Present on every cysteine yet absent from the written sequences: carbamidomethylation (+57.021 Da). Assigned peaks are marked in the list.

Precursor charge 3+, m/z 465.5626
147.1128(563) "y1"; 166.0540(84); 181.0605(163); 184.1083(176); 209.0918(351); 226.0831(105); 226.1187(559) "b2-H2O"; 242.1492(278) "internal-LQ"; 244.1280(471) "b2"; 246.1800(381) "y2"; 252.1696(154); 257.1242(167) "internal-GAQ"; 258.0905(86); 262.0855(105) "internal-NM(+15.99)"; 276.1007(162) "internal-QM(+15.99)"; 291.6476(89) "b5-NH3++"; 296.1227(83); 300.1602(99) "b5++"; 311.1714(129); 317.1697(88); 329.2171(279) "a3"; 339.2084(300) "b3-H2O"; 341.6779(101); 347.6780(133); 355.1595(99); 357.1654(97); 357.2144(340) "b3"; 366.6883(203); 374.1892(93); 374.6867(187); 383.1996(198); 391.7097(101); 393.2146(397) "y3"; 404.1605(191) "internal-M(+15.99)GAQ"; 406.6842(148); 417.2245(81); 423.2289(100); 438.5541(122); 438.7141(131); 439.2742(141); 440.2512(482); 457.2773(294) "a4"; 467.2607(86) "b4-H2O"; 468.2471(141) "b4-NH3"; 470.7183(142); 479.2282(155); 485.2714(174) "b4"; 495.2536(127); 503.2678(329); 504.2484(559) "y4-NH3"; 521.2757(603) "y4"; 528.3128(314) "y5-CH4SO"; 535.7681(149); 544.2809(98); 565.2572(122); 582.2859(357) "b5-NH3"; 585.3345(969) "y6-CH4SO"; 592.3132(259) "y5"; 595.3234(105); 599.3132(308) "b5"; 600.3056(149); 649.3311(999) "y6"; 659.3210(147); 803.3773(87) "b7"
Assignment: DKLQNM(+15.99)GAQM(+15.99)VK
P(correct): 0.99
Monoisotopic mass: 1393.6694 Da; Mass error: -2.4 ppm; Cleavages seen: 10 of 11; Source protein: Chaperonin GroEL (groEL, Q1LQS4); Position in protein: 64-75; Organism: Cupriavidus metallidurans; Neutral mass: 1393.666 Da; Stretches of unproven order: D1-K2

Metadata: In terms of species, the sample is from Cupriavidus metallidurans CH34. Conditions of this sample: medium: Tris-buffered mineral salt medium with sodium gluconate. enzyme=trypsin. Fragment spectra were generated by HCD and measured on Orbitrap Exploris 480.